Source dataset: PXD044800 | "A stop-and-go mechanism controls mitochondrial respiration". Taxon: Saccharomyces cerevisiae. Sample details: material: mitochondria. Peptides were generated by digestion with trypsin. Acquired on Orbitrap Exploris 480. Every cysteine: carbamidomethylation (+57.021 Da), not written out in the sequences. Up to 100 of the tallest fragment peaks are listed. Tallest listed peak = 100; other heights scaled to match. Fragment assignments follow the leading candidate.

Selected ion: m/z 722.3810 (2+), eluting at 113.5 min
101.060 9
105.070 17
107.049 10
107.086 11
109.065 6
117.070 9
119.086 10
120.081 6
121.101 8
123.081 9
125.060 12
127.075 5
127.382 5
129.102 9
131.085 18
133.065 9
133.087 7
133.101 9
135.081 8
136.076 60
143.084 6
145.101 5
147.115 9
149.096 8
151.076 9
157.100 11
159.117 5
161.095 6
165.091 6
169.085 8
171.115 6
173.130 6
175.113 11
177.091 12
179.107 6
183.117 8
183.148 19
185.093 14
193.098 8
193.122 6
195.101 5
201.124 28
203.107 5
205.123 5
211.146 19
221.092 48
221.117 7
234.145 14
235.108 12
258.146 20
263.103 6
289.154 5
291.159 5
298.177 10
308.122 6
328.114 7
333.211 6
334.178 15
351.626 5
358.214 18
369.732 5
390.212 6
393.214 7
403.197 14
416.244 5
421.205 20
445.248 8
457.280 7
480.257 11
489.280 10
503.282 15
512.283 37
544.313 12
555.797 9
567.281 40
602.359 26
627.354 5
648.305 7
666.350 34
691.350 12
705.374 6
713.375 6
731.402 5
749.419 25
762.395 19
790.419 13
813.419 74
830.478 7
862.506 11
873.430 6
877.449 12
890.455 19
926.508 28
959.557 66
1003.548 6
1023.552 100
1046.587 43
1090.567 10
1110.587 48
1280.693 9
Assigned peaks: y1 = 147.115 | y2 = 234.145 | y3 = 333.211 | y4 = 480.257 | y5 = 567.281 | y6 = 666.350 | y7 = 813.419 | y8 = 926.508 | y9 = 1023.552 | y9^2+ = 512.283 | y10 = 1110.587 | y10^2+ = 555.797 | y12 = 1280.693 | b2 = 221.092 | b3 = 334.178 | b4 = 421.205 | y1-H2O = 129.102 | y7-CH4SO = 749.419 | y8-CH4SO = 862.506 | y9-CH4SO = 959.557 | y9-H2O^2+ = 503.282 | y10-CH4SO = 1046.587 | b4-H2O = 403.197 | a2 = 193.098 | a4 = 393.214 | precursor-H2O^2+ = 713.375 | internal IS-CO = 173.130 | internal PL-CO = 183.148 | internal SP = 185.093 | internal IS = 201.124 | internal PL = 211.146 | internal GIS = 258.146 | internal ISP = 298.177 | internal PLF = 358.214 | internal SPLF = 445.248 | internal PLFV = 457.280 | internal PLFVS = 544.313 | internal PLFVSM[Oxidation] = 691.350 | immonium F = 120.081 | immonium Y = 136.076
Proposed peptide: YGISPLFVSM[Oxidation]VSK
Confidence in the match: 99%
Close rivals: n/a
Modifications: oxidation on M10; Theoretical neutral mass: 1442.7479 Da; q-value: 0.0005; Source protein: Large ribosomal subunit protein mL58 (MRPL20, P22354); Residues: 142-154; Organism: Saccharomyces cerevisiae; Neutral mass: 1442.747 Da